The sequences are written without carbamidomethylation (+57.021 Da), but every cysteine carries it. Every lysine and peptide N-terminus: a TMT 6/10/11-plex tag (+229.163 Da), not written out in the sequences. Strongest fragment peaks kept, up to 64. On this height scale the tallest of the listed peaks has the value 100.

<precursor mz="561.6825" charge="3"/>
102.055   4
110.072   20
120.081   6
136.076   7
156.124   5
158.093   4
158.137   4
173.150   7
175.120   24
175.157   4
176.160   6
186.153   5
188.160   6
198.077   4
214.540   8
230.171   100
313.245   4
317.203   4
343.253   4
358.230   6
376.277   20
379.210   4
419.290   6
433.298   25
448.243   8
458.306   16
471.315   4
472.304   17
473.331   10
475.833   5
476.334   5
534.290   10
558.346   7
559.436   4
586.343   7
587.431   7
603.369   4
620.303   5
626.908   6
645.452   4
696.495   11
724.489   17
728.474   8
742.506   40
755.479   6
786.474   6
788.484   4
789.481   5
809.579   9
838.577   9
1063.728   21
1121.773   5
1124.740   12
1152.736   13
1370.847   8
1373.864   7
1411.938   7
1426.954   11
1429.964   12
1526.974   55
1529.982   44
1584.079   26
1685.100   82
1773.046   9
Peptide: KHLLIGVSSDR
How sure: 99%
Calculated mass: 1682.0245 Da | Precursor mass error: +0.7 ppm | Bond coverage: 6 of 10 | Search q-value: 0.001 | Protein's organism: Homo sapiens | Measured neutral mass: 1682.026 Da
Ions assigned:
102.055   4 "n/a"
110.072   20 "imm H"
120.081   6 "n/a"
136.076   7 "n/a"
156.124   5 "n/a"
158.093   4 "y1-NH3"
158.137   4 "n/a"
173.150   7 "n/a"
175.120   24 "y1"
175.157   4 "n/a"
176.160   6 "n/a"
186.153   5 "n/a"
188.160   6 "n/a"
198.077   4 "n/a"
214.540   8 "n/a"
230.171   100 "intact tag"
313.245   4 "n/a"
317.203   4 "n/a"
343.253   4 "n/a"
358.230   6 "n/a"
376.277   20 "n/a"
379.210   4 "n/a"
419.290   6 "b3(2+)"
433.298   25 "n/a"
448.243   8 "n/a"
458.306   16 "n/a"
471.315   4 "n/a"
472.304   17 "n/a"
473.331   10 "n/a"
475.833   5 "b4(2+)"
476.334   5 "b4(2+) 13C"
534.290   10 "n/a"
558.346   7 "n/a"
559.436   4 "a1"
586.343   7 "n/a"
587.431   7 "b1"
603.369   4 "n/a"
620.303   5 "y6"
626.908   6 "n/a"
645.452   4 "n/a"
696.495   11 "a2"
724.489   17 "b2"
728.474   8 "n/a"
742.506   40 "n/a"
755.479   6 "n/a"
786.474   6 "n/a"
788.484   4 "n/a"
789.481   5 "n/a"
809.579   9 "a3"
838.577   9 "n/a"
1063.728   21 "n/a"
1121.773   5 "n/a"
1124.740   12 "n/a"
1152.736   13 "n/a"
1370.847   8 "n/a"
1373.864   7 "n/a"
1411.938   7 "n/a"
1426.954   11 "n/a"
1429.964   12 "n/a"
1526.974   55 "n/a"
1529.982   44 "n/a"
1584.079   26 "n/a"
1685.100   82 "n/a"
1773.046   9 "n/a"

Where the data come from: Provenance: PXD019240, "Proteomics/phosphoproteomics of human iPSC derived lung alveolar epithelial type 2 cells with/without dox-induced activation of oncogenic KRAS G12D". The specimen is from Homo sapiens. Sample details: strain: iPSC line with NKX2-1 GFP and SFTPC tdTomato reporters; material: iPSC-derived alveolar epithelial type 2 cells; genotype: doxycycline-inducible KRAS G12D in AAVS1; extract: whole proteome; tmt mix: doxycycline vs vehicle. Peptides were generated by digestion with trypsin. Instrument | Q Exactive HF-X. Fragment peaks have been charge-reduced to 1+ wherever their charge could be determined.